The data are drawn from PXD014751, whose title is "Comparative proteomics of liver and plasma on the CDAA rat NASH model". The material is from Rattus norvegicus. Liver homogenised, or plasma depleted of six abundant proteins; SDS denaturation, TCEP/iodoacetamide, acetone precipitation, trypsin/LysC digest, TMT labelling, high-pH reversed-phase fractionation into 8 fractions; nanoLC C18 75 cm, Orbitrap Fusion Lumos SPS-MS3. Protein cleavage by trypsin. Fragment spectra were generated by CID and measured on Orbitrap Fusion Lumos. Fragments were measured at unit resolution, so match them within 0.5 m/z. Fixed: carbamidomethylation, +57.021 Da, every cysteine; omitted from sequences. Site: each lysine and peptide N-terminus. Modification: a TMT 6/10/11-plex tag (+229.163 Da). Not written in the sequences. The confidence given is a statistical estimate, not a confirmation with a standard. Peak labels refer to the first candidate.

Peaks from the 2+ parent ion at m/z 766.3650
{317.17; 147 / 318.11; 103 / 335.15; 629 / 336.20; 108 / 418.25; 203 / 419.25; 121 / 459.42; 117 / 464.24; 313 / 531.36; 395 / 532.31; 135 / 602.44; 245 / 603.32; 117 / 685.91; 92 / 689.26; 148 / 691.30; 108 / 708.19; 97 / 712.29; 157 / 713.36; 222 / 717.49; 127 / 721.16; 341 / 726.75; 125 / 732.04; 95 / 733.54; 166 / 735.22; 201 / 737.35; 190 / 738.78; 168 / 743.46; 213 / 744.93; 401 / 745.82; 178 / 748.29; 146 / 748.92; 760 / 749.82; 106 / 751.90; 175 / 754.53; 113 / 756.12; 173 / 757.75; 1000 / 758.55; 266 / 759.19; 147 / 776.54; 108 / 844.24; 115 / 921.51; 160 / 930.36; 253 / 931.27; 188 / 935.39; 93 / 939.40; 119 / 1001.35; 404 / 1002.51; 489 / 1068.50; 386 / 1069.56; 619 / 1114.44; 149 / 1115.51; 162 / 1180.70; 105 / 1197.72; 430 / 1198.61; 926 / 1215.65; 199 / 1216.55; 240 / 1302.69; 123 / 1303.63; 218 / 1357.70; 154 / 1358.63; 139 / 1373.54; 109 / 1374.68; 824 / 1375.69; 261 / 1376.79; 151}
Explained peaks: y(2) +CR at 335.15 | y(3) +E at 464.24 | y(7) at 930.36 | y(8) +A at 1001.35 | y(9) +I at 1114.44 | y(10) +T at 1215.65 | b(1) +S at 317.17 | b(2) +T at 418.25 | b(3) +I at 531.36 | b(4) +A at 602.44 | b(6) +SS at 776.54 | b(7) +Y at 939.40 | b(8) +E at 1068.50 | b(9) +E at 1197.72 | b(10) +C at 1357.70 | b(7)-H2O at 921.51 | p-H2O^2 at 757.75 | b(3) 13C at 532.31 | b(4) 13C at 603.32 | y(7) 13C at 931.27 | b(10) 13C at 1358.63
Sequence: STIASSYEECR
Match probability: 99%
Molecular formula: C60[13C]4H103N16[15N]O24S
Precursor error: -2.1 ppm
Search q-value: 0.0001
Cleavage: one end was not made by the enzyme
Order taken from the database: none